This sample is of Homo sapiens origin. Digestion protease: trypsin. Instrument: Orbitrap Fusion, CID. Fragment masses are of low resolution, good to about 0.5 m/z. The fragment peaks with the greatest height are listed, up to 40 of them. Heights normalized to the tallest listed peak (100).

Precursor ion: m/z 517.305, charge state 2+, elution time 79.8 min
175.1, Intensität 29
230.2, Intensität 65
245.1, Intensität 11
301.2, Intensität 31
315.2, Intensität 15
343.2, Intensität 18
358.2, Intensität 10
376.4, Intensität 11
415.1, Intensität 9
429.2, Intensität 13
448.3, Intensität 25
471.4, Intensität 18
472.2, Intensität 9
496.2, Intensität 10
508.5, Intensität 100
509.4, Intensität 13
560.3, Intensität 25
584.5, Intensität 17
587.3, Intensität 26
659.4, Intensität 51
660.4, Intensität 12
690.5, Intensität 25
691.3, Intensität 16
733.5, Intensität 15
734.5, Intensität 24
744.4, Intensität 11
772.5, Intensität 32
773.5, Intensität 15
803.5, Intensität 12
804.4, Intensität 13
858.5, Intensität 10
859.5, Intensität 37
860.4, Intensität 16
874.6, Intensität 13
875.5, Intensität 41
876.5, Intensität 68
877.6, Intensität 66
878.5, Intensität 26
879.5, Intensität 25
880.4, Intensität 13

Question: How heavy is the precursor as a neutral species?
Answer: 1032.595 Da; that is (m/z − 1.00728) times 2.

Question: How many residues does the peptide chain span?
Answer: Its length is 7 residues.

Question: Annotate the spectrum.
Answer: 175.1 (y1), 245.1 (y2-NH3), 301.2 (b1), 358.2 (y3-NH3 or y6-H2O²⁺), 429.2 (b2), 508.5 (precursor-H2O²⁺), 560.3 (b3), 587.3 (y5-H2O), 659.4 (b4), 660.4 (b4 13C), 733.5 (y6), 772.5 (b5), 773.5 (b5 13C), 859.5 (b6), 860.4 (b6 13C)

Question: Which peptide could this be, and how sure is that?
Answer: [TMT6plex]-AQMVLSR [99%]

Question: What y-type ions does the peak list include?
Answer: y1 and y6.